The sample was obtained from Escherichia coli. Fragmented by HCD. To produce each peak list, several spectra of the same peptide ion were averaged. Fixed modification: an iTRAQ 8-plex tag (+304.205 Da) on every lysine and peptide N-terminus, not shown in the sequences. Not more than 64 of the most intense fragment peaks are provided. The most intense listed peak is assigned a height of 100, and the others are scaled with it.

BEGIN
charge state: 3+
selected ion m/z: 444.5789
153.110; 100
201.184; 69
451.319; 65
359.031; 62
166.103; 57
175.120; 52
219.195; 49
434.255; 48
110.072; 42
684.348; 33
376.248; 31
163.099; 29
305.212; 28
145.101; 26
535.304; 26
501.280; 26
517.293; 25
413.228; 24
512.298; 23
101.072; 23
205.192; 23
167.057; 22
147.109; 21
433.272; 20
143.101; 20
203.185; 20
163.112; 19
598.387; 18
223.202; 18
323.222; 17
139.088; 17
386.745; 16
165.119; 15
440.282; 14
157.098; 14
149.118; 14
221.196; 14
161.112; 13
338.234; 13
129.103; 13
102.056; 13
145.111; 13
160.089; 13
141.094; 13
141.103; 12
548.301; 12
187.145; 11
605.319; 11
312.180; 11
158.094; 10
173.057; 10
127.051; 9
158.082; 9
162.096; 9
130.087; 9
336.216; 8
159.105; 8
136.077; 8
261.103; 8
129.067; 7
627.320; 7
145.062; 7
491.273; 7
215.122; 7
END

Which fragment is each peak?
175.120 y1, 312.180 y2, 413.228 y3, 512.298 y4, 627.320 y5, 684.348 y6, 434.255 b1, 535.304 b2, 158.094 y1-NH3, 517.293 b2-H2O, 102.056 imm E, 110.072 imm H, 305.212 tag ion

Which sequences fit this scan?
ETLGDVTHR, secure, 99%

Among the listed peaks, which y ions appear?
y1, y2, y3, y4, y5 and y6.

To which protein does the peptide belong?
Signal peptidase I (lepB, P00803), residues 229 to 237.

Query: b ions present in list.
b1 and b2.

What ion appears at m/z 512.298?
Identity of m/z 512.298: y4 - the last 4 residues (VTHR), charge 1+.